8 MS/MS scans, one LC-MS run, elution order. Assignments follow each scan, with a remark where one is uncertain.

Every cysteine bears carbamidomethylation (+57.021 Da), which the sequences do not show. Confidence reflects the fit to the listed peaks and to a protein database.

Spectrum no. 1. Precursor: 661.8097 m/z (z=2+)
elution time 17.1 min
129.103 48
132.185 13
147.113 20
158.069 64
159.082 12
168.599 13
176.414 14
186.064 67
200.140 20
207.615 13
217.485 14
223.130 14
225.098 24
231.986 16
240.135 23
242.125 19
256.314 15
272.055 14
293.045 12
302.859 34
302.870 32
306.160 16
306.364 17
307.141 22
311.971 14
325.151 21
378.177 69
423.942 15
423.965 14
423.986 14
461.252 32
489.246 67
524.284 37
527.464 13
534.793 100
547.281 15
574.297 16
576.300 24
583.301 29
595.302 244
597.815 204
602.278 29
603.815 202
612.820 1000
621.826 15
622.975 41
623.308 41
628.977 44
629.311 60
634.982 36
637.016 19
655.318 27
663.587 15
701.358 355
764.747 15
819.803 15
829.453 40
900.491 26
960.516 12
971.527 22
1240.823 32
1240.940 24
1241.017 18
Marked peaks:
547.281	y5+
701.358	y7+
829.453	y8+
900.491	y9+
971.527	y10+
534.793	y11++
325.151	b4-H3PO4+
524.284	b6-H3PO4+
612.820	precursor-H3PO4++
200.140	AK internal
240.135	PAA internal
Assignment: S(ph)SPAAKPGSTPSR
Certainty: medium
Close rivals: SS(ph)PAAKPGSTPSR (very low)
Too few site-determining ions to place the modification firmly.

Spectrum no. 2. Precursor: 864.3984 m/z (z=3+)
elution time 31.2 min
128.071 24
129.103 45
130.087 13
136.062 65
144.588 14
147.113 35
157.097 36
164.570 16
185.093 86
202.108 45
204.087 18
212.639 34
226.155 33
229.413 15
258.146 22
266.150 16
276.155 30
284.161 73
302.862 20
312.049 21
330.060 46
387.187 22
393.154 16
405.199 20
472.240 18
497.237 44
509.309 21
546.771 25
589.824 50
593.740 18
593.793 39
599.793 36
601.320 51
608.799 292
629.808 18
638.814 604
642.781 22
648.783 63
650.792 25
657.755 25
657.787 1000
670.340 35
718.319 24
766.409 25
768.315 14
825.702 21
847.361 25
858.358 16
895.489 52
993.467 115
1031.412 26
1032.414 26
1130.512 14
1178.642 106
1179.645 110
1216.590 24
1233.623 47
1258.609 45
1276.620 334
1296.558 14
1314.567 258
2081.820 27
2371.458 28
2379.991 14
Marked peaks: -
Assignment: unassigned

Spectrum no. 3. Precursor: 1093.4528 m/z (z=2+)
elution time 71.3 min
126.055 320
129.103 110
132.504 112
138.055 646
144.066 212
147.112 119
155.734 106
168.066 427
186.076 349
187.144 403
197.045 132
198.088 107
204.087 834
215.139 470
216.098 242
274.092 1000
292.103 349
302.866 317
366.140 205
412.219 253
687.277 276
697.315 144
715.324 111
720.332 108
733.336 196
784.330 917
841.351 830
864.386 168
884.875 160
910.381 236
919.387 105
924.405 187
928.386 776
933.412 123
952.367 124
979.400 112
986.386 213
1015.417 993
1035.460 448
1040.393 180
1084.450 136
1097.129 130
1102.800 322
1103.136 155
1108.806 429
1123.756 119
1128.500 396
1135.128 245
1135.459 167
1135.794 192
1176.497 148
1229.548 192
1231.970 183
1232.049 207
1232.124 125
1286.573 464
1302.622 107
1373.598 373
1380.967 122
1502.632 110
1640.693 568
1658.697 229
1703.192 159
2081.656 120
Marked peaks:
687.277	y6+
784.330	y7+
841.351	y8+
928.386	y9+
1015.417	y10+
1128.500	y11+
1229.548	y12+
1286.573	y13+
1373.598	y14+
1502.632	y15+
986.386	y19++
215.139	b2+
720.332	y7-CH4SO+
864.386	y9-CH4SO+
910.381	y9-H2O+
1658.697	y17-H3PO4+
412.219	b4-H2O+
715.324	b7-H3PO4+
1040.393	b10-H2O+
187.144	a2+
1084.450	precursor-H2O++
198.088	SQ-H2O internal
216.098	SQ internal
Assignment: TLSQS(ph)SESGTLSSGPPGHTM(ox)E
Certainty: low
Close rivals: TLS(ph)QSSESGTLSSGPPGHTM(ox)E (very low); TLSQSS(ph)ESGTLSSGPPGHTM(ox)E (very low); TLS(ph)QSSESGTLSSGPP(ox)GHTME (very low)
Too few site-determining ions to place the modification firmly.

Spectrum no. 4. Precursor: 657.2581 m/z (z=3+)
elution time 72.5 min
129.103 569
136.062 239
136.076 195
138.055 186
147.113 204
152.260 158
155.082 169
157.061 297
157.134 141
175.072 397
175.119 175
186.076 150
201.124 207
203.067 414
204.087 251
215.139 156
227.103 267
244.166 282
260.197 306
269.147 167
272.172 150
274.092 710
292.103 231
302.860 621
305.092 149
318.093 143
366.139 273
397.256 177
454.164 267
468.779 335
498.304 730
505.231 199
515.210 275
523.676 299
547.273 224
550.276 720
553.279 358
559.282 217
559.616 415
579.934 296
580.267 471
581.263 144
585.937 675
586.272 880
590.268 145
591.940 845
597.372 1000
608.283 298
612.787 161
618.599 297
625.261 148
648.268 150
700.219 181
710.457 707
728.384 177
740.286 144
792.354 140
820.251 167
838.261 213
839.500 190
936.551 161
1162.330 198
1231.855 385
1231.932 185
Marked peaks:
147.113	y1+
260.197	y2+
397.256	y3+
498.304	y4+
597.372	y5+
710.457	y6+
839.500	y7+
936.551	y8+
468.779	y8++
203.067	b2+
318.093	b3+
700.219	b6+
129.103	y1-H2O+
515.210	b5-H3PO4+
1162.330	b10-H3PO4+
175.072	a2+
Assignment: SDDS(ph)KSS(ph)S(ph)PELVTHLK
Certainty: low
Close rivals: SDDS(ph)KS(ph)SS(ph)PELVTHLK (very low); SDDSKS(ph)S(ph)S(ph)PELVTHLK (very low); SDDS(ph)KS(ph)S(ph)SPELVTHLK (very low)
Too few site-determining ions to place the modification firmly.

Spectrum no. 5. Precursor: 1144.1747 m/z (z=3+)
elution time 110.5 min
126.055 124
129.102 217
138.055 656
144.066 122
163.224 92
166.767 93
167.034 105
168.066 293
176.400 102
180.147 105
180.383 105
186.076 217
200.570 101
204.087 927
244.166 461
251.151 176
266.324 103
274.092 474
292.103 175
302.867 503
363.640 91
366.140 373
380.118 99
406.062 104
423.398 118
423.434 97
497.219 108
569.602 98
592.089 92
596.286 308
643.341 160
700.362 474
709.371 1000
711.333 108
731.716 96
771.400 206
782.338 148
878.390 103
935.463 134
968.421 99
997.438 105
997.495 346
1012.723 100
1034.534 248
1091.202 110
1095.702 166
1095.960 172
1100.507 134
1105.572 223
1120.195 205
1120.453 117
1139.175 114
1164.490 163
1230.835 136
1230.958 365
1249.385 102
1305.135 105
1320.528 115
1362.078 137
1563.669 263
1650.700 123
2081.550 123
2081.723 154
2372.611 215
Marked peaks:
244.166	y2+
643.341	y5+
771.400	y6+
1563.669	y24++
1120.453	b9+
Assignment: NSTLANY(ph)LYWYVIVECEDQDTQQRDPK via the M+2 peak
Certainty: very low
Close rivals: NSTLANYLYWYVIVECEDQDT(ph)QQRDPK via the M+2 peak (very low); NSTLANYLY(ph)WYVIVECEDQDTQQRDPK via the M+2 peak (very low); NS(ph)TLANYLYWYVIVECEDQDTQQRDPK via the M+2 peak (very low)
Too few site-determining ions to place the modification firmly.

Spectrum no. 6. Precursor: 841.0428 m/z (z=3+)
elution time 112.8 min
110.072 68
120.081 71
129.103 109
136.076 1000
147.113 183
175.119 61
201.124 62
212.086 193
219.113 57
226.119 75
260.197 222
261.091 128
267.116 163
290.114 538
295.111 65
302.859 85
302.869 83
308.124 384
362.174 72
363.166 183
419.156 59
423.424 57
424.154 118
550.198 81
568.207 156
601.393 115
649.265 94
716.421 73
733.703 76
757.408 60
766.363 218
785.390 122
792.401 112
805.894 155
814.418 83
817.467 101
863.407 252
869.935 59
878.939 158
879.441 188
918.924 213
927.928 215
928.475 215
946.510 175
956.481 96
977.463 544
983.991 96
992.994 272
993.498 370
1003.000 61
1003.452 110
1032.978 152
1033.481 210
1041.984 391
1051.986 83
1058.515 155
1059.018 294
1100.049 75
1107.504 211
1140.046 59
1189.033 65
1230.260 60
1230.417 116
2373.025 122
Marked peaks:
147.113	y1+
260.197	y2+
601.393	y5+
716.421	y6+
817.467	y7+
946.510	y8+
805.894	y13++
863.407	y14++
927.928	y15++
977.463	y16++
1041.984	y17++
1107.504	y18++
1189.033	y19++
308.124	b3+
568.207	b5+
129.103	y1-H2O+
814.418	y14-H3PO4++
878.939	y15-H3PO4++
918.924	y15-H2O++
928.475	y16-H3PO4++
992.994	y17-H3PO4++
1032.978	y17-H2O++
1058.515	y18-H3PO4++
1140.046	y19-H3PO4++
290.114	b3-H2O+
550.198	b5-H2O+
649.265	b6-H2O+
261.091	ME internal
267.116	YM-CO internal
295.111	YM internal
424.154	YME internal
136.076	immonium Y
879.441	y15-H3PO4++ isotope
993.498	y17-H3PO4++ isotope
1033.481	y17-H2O++ isotope
1059.018	y18-H3PO4++ isotope
Assignment: GSYMEVEDNRS(ph)QVETDDLILK
Certainty: high
Precursor error: -1.0 ppm

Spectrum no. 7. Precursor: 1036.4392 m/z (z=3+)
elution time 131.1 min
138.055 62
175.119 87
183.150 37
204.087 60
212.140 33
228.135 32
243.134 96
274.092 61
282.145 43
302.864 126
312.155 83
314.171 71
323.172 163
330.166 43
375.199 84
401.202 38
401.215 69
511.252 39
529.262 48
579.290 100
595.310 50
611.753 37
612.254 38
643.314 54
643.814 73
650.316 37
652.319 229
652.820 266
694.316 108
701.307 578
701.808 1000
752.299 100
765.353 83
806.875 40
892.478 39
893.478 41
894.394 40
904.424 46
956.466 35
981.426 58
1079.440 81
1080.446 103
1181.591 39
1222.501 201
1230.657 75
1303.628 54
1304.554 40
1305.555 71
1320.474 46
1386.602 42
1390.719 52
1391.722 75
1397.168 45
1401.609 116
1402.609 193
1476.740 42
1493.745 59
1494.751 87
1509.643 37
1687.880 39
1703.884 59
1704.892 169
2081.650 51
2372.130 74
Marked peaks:
175.119	y1+
375.199	y3+
579.290	y5+
694.316	y6+
765.353	y7+
894.394	y8+
981.426	y9+
330.166	b3+
401.202	b4+
529.262	b5+
1222.501	b12+
611.753	y12-H2O++
1509.643	y15-H2O+
312.155	b3-H2O+
511.252	b5-H2O+
612.254	y12-H2O++ isotope
Assignment: ESLAQGPDAAT(ph)TDELSSLGSDSEAN(deam)GFAER via the M+1 peak
Certainty: medium

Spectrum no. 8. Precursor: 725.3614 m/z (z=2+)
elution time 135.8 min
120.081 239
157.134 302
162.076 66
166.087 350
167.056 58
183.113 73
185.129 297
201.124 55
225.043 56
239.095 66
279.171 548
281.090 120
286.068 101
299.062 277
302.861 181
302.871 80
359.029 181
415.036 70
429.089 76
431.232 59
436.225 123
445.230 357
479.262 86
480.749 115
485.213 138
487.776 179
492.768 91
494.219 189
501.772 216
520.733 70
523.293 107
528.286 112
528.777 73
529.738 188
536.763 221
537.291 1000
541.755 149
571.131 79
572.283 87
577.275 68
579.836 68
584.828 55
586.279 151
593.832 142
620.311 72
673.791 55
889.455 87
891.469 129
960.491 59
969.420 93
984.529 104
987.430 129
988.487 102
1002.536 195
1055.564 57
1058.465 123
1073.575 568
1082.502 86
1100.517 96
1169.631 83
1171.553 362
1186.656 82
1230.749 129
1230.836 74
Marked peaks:
166.087	y1+
279.171	y2+
1169.631	y11+
281.090	b2+
987.430	b9+
494.219	b9++
1100.517	b10+
1171.553	b11+
586.279	b11++
183.113	b2-H3PO4+
889.455	b9-H3PO4+
969.420	b9-H2O+
445.230	b9-H3PO4++
485.213	b9-H2O++
1002.536	b10-H3PO4+
1082.502	b10-H2O+
501.772	b10-H3PO4++
541.755	b10-H2O++
1073.575	b11-H3PO4+
537.291	b11-H3PO4++
577.275	b11-H2O++
1186.656	b12-H3PO4+
593.832	b12-H3PO4++
157.134	IA-CO internal
185.129	IA internal
201.124	IS internal
120.081	immonium F
Assignment: LS(ph)PISHGNTIALF
Certainty: medium
Close rivals: LSPIS(ph)HGNTIALF (very low)
Too few site-determining ions to place the modification firmly.

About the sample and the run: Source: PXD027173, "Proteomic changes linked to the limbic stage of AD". Taxonomy: Homo sapiens. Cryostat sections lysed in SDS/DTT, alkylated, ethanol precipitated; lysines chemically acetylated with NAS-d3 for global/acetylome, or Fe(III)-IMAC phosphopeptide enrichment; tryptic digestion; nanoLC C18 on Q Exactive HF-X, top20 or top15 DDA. The sample: material: brain tissue, entorhinal cortex; clinical group: Alzheimer's disease (Braak stage III-IV); extract: Fe(III)-IMAC phosphopeptide enrichment. Proteolysis was carried out with trypsin. Fragmentation by HCD.